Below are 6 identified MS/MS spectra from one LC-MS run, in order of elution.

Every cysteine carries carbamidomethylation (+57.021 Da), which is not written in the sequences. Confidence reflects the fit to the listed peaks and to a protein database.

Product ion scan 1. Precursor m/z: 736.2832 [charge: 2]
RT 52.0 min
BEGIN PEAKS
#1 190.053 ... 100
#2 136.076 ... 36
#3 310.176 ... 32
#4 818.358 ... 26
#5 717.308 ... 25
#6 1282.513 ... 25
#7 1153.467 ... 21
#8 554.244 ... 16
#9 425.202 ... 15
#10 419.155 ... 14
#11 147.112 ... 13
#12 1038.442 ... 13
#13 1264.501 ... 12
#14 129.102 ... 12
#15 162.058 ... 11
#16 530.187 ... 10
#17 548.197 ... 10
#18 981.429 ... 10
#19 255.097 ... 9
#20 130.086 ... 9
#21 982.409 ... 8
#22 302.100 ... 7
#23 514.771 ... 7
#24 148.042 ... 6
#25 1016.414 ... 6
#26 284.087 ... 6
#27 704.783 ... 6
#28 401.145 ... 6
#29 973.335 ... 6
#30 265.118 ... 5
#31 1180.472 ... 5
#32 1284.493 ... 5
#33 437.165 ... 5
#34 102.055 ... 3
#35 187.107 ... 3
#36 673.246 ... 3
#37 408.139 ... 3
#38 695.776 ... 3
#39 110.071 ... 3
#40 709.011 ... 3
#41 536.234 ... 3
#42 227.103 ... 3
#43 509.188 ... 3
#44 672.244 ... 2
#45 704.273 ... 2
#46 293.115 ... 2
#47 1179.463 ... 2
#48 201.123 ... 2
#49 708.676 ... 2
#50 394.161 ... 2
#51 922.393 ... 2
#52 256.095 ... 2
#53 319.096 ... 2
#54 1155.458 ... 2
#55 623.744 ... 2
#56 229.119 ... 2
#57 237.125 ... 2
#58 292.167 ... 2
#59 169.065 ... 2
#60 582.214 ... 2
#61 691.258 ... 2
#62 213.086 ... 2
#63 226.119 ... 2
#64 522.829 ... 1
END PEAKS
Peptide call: (+43.01)-M(+15.99)ENGYTYEDYK - probable
Intensity explained: 40%
Labelled peaks: 147.112 = y1; 310.176 = y2; 425.202 = y3; 554.244 = y4; 717.308 = y5; 818.358 = y6; 1038.442 = y8; 129.102 = y1-H2O; 130.086 = y1-NH3; 292.167 = y2-H2O; 536.234 = y4-H2O; 1264.501 = y10-NH3; 394.161 = int(TYE); 408.139 = int(YED); 509.188 = int(TYED); 102.055 = imm(E); 136.076 = imm(Y)

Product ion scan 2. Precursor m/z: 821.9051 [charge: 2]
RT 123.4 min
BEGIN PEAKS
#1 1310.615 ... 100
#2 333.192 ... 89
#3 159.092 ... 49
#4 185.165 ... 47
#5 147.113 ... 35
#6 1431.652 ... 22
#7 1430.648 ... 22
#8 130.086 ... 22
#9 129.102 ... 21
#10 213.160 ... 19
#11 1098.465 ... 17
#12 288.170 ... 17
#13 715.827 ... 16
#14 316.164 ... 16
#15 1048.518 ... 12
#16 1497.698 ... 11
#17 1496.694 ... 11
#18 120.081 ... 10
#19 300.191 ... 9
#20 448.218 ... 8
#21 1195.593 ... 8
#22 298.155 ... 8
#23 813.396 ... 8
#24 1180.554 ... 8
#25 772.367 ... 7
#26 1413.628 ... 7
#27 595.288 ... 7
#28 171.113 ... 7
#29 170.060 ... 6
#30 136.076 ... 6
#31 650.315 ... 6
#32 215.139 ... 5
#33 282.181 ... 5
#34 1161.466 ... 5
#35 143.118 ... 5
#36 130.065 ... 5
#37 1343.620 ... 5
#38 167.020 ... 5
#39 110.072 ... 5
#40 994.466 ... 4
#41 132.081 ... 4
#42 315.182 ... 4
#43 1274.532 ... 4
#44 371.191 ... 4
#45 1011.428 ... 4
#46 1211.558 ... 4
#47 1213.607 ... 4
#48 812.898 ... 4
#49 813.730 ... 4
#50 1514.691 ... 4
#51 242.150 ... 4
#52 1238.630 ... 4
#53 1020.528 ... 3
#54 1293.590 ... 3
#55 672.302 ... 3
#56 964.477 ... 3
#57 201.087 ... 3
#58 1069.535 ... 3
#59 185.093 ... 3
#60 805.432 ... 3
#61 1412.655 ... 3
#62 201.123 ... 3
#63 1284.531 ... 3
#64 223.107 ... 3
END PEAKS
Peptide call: VISYWRNEFDWK - secure
Intensity explained: 80%
Labelled peaks: 147.113 = y1; 333.192 = y2; 448.218 = y3; 595.288 = y4; 994.466 = y7; 1180.554 = y8; 1343.620 = y9; 1430.648 = y10; 715.827 = y10^2; 772.367 = y11^2; 213.160 = b2; 300.191 = b3; 805.432 = b6; 1048.518 = b8; 1195.593 = b9; 1310.615 = b10; 1496.694 = b11; 129.102 = y1-H2O; 130.086 = y1-NH3; 315.182 = y2-H2O; 316.164 = y2-NH3; 1413.628 = y10-NH3; 282.181 = b3-H2O; 1293.590 = b10-NH3; 185.165 = a2; 1020.528 = a8; 812.898 = prec-H2O^2; 813.396 = prec-NH3^2; 201.123 = int(IS); 120.081 = imm(F); 136.076 = imm(Y); 159.092 = imm(W); 1431.652 = y10 iso1; 1497.698 = b11 iso1

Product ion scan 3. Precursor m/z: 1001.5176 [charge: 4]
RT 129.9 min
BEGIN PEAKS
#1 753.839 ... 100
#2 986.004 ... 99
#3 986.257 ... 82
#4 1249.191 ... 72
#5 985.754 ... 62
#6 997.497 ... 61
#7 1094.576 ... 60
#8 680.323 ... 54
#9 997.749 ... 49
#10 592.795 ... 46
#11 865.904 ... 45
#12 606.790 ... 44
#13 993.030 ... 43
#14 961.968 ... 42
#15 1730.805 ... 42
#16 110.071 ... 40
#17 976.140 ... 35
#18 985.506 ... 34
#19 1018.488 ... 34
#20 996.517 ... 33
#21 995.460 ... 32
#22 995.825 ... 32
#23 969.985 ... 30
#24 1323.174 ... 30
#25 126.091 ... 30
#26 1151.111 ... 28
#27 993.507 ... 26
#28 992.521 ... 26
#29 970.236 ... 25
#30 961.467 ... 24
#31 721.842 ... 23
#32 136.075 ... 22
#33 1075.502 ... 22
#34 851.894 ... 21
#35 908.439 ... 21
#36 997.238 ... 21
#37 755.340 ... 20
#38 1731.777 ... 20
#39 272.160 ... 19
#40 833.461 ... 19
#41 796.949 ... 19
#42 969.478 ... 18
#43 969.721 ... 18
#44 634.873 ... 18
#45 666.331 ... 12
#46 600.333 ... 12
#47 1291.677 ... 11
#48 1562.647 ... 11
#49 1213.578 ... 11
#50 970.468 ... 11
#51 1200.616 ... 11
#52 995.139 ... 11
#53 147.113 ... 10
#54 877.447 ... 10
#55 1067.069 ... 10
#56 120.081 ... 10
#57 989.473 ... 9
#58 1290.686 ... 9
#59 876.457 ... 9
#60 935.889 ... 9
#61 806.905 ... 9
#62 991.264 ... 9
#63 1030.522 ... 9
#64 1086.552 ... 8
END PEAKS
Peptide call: YQRVELNDGHFM(+15.99)PVLGFGTYAPPEVPRNRAVEVTK - probable
Intensity explained: 56%
Labelled peaks: 147.113 = y1; 634.873 = y11^2; 992.521 = y18^2; 1094.576 = y20^2; 1151.111 = y21^2; 1249.191 = y23^2; 1018.488 = b8; 1075.502 = b9; 606.790 = b10^2; 680.323 = b11^2; 753.839 = b12^2; 851.894 = b14^2; 908.439 = b15^2; 985.506 = prec-CH4SO^4; 997.238 = prec-NH3^4; 110.071 = imm(H); 120.081 = imm(F); 136.075 = imm(Y); 985.754 = prec-CH4SO^4 iso1; 986.004 = prec-CH4SO^4 iso2; 986.257 = prec-CH4SO^4 iso3; 993.030 = y18^2 iso1; 997.497 = prec-NH3^4 iso1; 997.749 = prec-NH3^4 iso2

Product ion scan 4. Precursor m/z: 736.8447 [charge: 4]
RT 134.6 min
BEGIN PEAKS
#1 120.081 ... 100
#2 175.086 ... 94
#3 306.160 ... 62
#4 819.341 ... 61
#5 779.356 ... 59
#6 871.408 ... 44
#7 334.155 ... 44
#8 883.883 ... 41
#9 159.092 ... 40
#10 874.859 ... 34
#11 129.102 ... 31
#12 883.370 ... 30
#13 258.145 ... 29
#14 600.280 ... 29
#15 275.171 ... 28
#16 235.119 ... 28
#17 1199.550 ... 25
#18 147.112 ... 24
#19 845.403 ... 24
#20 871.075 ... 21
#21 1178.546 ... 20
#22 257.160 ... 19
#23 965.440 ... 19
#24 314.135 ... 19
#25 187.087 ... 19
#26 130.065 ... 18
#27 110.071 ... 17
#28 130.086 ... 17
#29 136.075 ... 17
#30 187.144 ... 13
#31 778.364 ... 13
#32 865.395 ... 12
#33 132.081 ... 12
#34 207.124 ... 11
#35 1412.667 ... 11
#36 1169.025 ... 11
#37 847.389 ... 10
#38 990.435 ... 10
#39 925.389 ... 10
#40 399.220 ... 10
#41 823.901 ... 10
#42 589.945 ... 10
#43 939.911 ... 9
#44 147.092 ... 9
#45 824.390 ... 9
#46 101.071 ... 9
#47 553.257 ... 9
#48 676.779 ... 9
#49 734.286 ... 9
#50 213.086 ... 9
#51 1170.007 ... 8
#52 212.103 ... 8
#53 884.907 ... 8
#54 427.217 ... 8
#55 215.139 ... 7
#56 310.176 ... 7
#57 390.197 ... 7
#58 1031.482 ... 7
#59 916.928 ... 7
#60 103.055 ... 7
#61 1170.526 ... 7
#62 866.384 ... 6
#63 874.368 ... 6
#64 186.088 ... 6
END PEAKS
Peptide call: FWANFARNGNPNGEGLPHWPEYN(+0.98)QK - probable
Intensity explained: 58%
Labelled peaks: 147.112 = y1; 275.171 = y2; 390.197 = y3; 553.257 = y4; 779.356 = y6; 965.440 = y7; 1199.550 = y9; 600.280 = y9^2; 778.364 = y13^2; 847.389 = y22^3; 871.075 = y23^3; 334.155 = b2; 1178.546 = b10; 129.102 = y1-H2O; 130.086 = y1-NH3; 257.160 = y2-H2O; 258.145 = y2-NH3; 187.087 = y3-NH3^2; 306.160 = a2; 186.088 = int(AN); 207.124 = int(PH-CO); 212.103 = int(NP); 235.119 = int(PH); 101.071 = imm(Q); 110.071 = imm(H); 120.081 = imm(F); 136.075 = imm(Y); 159.092 = imm(W); 871.408 = y23^3 iso1

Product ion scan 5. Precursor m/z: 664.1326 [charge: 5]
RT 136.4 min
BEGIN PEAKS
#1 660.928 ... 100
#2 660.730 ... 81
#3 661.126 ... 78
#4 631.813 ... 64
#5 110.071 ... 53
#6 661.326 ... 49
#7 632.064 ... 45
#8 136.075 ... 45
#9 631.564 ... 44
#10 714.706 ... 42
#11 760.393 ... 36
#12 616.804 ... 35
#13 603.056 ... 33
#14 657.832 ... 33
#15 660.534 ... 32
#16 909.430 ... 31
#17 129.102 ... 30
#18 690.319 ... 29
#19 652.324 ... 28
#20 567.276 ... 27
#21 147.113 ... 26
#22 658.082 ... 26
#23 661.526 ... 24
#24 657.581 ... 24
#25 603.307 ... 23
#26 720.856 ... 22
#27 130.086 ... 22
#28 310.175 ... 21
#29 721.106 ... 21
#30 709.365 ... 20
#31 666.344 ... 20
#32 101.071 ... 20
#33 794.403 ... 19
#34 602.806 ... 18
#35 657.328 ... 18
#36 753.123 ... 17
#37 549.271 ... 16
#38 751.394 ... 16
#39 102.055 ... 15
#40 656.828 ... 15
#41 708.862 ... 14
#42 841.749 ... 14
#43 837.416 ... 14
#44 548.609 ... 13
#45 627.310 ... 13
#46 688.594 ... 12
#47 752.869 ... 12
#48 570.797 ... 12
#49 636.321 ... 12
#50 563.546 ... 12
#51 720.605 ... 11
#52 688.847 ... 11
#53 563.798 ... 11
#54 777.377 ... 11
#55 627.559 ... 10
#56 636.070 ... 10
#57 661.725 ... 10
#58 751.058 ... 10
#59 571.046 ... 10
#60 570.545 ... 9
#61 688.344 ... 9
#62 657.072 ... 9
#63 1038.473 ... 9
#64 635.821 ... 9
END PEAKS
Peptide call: QREFESRLADALQELRAQHEDQVEQYK - secure
Intensity explained: 60%
Labelled peaks: 147.113 = y1; 310.175 = y2; 567.276 = y4; 666.344 = y5; 794.403 = y6; 909.430 = y7; 1038.473 = y8; 548.609 = y13^3; 690.319 = b5; 616.804 = b10^2; 652.324 = b11^2; 708.862 = b12^2; 837.416 = b14^2; 714.706 = b18^3; 760.393 = b19^3; 841.749 = b21^3; 129.102 = y1-H2O; 130.086 = y1-NH3; 549.271 = y4-H2O; 777.377 = y6-NH3; 101.071 = a1; 660.534 = prec-H2O^5; 660.730 = prec-NH3^5; 102.055 = imm(E); 110.071 = imm(H); 136.075 = imm(Y); 660.928 = prec-NH3^5 iso1; 661.126 = prec-NH3^5 iso2; 661.326 = prec-NH3^5 iso3; 709.365 = b12^2 iso1

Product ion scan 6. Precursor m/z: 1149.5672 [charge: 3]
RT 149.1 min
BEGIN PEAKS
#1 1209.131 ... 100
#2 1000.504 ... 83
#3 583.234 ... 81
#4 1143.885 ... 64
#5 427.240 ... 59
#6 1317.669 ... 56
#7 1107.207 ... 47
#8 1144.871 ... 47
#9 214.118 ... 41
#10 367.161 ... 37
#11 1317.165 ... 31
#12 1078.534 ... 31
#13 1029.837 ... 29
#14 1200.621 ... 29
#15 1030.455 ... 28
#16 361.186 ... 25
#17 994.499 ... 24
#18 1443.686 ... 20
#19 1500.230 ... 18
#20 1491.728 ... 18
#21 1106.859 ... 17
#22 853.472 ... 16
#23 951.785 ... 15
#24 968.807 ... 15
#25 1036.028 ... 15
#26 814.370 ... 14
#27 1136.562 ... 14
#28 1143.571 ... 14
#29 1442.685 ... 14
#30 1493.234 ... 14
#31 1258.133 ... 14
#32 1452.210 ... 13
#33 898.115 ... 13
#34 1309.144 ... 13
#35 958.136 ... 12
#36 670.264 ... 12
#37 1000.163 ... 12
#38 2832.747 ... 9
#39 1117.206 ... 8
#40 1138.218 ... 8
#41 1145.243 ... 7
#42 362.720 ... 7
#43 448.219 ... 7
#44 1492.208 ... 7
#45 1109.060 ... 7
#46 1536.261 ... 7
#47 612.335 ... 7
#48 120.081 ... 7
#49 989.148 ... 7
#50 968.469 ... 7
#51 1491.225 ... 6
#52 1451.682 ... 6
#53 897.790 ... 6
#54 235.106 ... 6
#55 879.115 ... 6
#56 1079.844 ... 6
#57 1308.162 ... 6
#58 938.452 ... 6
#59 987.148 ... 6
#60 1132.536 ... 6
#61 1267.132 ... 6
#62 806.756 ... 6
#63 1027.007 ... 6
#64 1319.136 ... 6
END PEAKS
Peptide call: VNFSPPGDTN(+0.98)SLFPGTWYLERVDEQHRRK - probable
Intensity explained: 57%
Labelled peaks: 362.720 = y5^2; 853.472 = y6; 427.240 = y6^2; 612.335 = y9^2; 1109.060 = y17^2; 1209.131 = y19^2; 1317.165 = y21^2; 1500.230 = y25^2; 1078.534 = y27^3; 214.118 = b2; 361.186 = b3; 448.219 = b4; 814.370 = b8; 1030.455 = b10; 1027.007 = y16-NH3^2; 1200.621 = y19-NH3^2; 1258.133 = y20-NH3^2; 1308.162 = y21-H2O^2; 1491.225 = y25-H2O^2; 1491.728 = y25-NH3^2; 1143.571 = prec-H2O^3; 1143.885 = prec-NH3^3; 235.106 = int(FS); 367.161 = int(PPGD); 583.234 = int(PPGDTN(+0.98)); 120.081 = imm(F); 1317.669 = y21^2 iso1

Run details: The sample derives from Homo sapiens. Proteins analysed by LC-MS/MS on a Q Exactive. Sample conditions: method: Q Exactive, LC-MS/MS. Proteins were subjected to digestion with trypsin. Spectra were acquired by HCD fragmentation.